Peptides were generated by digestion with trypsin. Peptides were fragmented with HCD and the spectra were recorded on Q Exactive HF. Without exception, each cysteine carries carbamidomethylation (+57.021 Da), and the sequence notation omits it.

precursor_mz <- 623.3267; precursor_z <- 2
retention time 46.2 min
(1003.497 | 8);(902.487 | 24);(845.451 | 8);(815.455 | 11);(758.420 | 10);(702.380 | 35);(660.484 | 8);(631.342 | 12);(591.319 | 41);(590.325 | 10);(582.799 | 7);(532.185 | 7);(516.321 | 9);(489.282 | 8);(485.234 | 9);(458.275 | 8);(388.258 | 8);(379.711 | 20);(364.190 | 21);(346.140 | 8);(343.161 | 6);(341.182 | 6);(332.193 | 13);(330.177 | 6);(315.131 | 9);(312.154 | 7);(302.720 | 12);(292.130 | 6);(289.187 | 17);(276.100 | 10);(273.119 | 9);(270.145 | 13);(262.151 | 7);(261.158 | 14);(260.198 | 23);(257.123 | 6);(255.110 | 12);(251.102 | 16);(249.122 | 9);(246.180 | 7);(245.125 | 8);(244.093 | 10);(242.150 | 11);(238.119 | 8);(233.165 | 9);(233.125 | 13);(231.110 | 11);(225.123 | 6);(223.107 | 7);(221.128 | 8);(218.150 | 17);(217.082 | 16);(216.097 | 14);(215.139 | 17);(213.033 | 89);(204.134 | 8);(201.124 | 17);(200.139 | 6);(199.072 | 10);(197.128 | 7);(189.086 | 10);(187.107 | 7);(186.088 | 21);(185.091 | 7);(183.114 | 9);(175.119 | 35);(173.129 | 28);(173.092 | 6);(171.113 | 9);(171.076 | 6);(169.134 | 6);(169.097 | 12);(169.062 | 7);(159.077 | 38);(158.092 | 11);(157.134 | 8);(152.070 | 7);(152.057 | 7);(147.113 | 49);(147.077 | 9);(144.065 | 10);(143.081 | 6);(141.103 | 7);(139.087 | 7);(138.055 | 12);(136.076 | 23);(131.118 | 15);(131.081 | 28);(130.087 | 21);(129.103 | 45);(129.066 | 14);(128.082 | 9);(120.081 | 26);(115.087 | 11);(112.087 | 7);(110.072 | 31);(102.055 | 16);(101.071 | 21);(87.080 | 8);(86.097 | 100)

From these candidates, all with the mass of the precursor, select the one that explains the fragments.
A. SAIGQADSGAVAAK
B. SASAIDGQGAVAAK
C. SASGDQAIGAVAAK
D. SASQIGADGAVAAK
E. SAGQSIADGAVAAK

Option E, SAGQSIADGAVAAK.

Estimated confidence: 99%
Interpreted peaks:
86.10  imm. L/I
101.07  imm. Q
129.10  y1-H2O
130.09  y1-NH3
131.08  a2
147.11  y1
159.08  b2
200.14  y2-H2O
201.12  y2-NH3
216.10  b3
218.15  y2
242.15  AVA internal
244.09  ADG internal
255.11  GQS-H2O internal
257.12  AGQ internal
273.12  GQS internal
289.19  y3
315.13  ADGA internal
343.16  DGAV internal
388.26  y4
516.32  y6
631.34  y7
702.38  y8
815.46  y9
902.49  y10